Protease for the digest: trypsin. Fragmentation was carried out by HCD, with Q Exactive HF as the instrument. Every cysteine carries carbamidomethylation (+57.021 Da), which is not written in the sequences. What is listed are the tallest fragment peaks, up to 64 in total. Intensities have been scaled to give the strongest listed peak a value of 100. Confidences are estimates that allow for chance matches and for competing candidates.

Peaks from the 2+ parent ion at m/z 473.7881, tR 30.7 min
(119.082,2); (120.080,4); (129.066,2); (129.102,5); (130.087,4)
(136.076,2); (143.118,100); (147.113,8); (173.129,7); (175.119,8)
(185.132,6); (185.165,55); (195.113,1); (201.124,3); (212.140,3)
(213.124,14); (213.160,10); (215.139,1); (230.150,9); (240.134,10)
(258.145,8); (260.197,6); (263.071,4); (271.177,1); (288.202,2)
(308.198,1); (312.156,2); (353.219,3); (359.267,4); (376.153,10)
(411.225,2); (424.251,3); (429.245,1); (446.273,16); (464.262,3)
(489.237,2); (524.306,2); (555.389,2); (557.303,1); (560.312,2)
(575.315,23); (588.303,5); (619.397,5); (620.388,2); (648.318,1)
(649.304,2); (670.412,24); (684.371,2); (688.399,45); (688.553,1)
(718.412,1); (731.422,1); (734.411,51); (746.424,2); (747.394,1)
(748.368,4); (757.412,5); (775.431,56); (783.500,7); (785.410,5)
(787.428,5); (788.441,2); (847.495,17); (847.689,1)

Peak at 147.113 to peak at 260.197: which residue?
The residue mass of leucine or isoleucine (L/I) is 113.084, which matches the gap of 113.084.

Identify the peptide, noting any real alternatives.
VIDM[Oxidation]IVIK [99%]

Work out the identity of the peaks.
y1-18 129.102, y1-17 130.087, y1 147.113, a2 185.165, b2 213.160, y2 260.197, y3 359.267, int. IDM[Oxidation] 376.153, b4-64 411.225, y7^2 424.251, int. IDM[Oxidation]I 489.237, b5-64 524.306, y5-64 555.389, a5 560.312, b5 588.303, y6-64 670.412, y6 734.411, y7-64 783.500, y7 847.495

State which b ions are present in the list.
b2 and b5.

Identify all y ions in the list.
y1, y2, y3, y6 and y7.

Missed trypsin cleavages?
It has none.

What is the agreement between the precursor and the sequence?
The theoretical value, m/z 473.7857, yields a relative error of +5.0 ppm.